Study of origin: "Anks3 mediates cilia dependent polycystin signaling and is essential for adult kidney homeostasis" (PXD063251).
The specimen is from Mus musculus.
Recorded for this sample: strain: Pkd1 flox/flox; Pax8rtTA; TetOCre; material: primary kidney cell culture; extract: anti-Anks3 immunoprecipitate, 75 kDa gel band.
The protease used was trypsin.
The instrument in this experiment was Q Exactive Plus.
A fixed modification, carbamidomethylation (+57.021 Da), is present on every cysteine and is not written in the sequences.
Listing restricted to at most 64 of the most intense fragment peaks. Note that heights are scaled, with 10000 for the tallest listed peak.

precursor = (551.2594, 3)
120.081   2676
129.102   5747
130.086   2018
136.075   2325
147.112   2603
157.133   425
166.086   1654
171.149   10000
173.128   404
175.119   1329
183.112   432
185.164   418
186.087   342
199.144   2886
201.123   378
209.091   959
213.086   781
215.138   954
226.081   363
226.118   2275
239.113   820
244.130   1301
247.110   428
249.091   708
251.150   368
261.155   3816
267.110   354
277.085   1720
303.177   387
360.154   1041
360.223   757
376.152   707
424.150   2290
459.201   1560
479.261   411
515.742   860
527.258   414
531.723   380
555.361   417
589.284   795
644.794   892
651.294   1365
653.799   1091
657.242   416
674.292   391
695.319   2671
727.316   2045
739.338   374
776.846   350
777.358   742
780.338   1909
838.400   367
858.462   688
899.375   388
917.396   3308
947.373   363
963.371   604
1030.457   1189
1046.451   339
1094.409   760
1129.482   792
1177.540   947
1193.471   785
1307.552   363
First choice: VVM(+15.99)EFLHECMVNK
Confidence in the match: 99%
PTMs: oxidation on M3
Molecular formula: C71H114N18O21S3
Calculated monoisotopic mass: 1650.7568 Da
Error: -0.3 ppm
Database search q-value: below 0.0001
Observed mass: 1650.756 Da
Residues whose order the peaks leave open: C9-M10
Fragment annotation:
120.081   2676 imm F
129.102   5747 y1-H2O
130.086   2018 y1-NH3
136.075   2325 unassigned
147.112   2603 y1
157.133   425 unassigned
166.086   1654 unassigned
171.149   10000 a2
173.128   404 unassigned
175.119   1329 unassigned
183.112   432 unassigned
185.164   418 unassigned
186.087   342 unassigned
199.144   2886 b2
201.123   378 unassigned
209.091   959 unassigned
213.086   781 unassigned
215.138   954 unassigned
226.081   363 unassigned
226.118   2275 unassigned
239.113   820 int. HE-CO
244.130   1301 y2-NH3
247.110   428 int. VM(+15.99)
249.091   708 int. M(+15.99)E-CO
251.150   368 int. LH
261.155   3816 y2
267.110   354 int. HE
277.085   1720 int. M(+15.99)E
303.177   387 unassigned
360.154   1041 unassigned
360.223   757 y3
376.152   707 int. VM(+15.99)E
424.150   2290 int. M(+15.99)EF
459.201   1560 y7++
479.261   411 unassigned
515.742   860 y8++
527.258   414 int. EFLH
531.723   380 unassigned
555.361   417 unassigned
589.284   795 unassigned
644.794   892 y10-H2O++
651.294   1365 y5
653.799   1091 y10++
657.242   416 unassigned
674.292   391 unassigned
695.319   2671 y11-CH4SO++
727.316   2045 y11++
739.338   374 unassigned
776.846   350 y12++
777.358   742 unassigned
780.338   1909 y6
838.400   367 unassigned
858.462   688 unassigned
899.375   388 unassigned
917.396   3308 y7
947.373   363 unassigned
963.371   604 unassigned
1030.457   1189 unassigned
1046.451   339 unassigned
1094.409   760 unassigned
1129.482   792 unassigned
1177.540   947 y9
1193.471   785 unassigned
1307.552   363 unassigned